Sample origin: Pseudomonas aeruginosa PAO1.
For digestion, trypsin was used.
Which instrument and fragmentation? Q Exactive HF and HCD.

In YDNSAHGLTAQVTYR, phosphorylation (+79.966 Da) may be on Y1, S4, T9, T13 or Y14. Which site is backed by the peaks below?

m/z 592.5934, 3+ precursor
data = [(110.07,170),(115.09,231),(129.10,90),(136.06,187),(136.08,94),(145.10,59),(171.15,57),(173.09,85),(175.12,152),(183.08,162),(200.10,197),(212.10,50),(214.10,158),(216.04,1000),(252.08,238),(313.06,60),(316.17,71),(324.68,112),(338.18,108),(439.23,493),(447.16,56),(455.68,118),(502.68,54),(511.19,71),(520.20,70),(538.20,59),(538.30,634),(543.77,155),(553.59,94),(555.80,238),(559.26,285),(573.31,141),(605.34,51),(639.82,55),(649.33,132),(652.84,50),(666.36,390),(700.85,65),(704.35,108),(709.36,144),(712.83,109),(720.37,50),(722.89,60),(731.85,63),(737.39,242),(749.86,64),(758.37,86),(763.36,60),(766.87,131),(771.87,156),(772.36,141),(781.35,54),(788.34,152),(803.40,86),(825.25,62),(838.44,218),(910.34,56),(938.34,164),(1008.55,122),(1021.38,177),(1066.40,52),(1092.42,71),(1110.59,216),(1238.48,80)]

y13^2 at 709.36 and y14^2 at 766.87: consistent with Y1, not with S4. The site that agrees with y13^2 at 709.36, y7 at 838.44 and b8 at 938.34 is Y1 and not T9. y3 at 439.23, y4 at 538.30 and y5 at 666.36: consistent with Y1, not with T13. Y1 carries the modification: Y[Phospho]DNSAHGLTAQVTYR.

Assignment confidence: 0.99
Fragment assignments: Imm-H 110.07; Imm-Y 136.08; int TA-28 145.10; int TA 173.09; y1 175.12; int AQ 200.10; a1 216.04; y5-18^2 324.68; y2 338.18; y3 439.23; b9-18^2 511.19; b9^2 520.20; y4 538.30; y10^2 573.31; y5-17 649.33; y5 666.36; y13-17^2 700.85; y13^2 709.36; y6-17 720.37; y6 737.39; y14-17^2 758.37; y14^2 766.87; b7 825.25; y7 838.44; a8 910.34; b8 938.34; y9 1008.55; b9-18 1021.38; b10-18 1092.42; b11 1238.48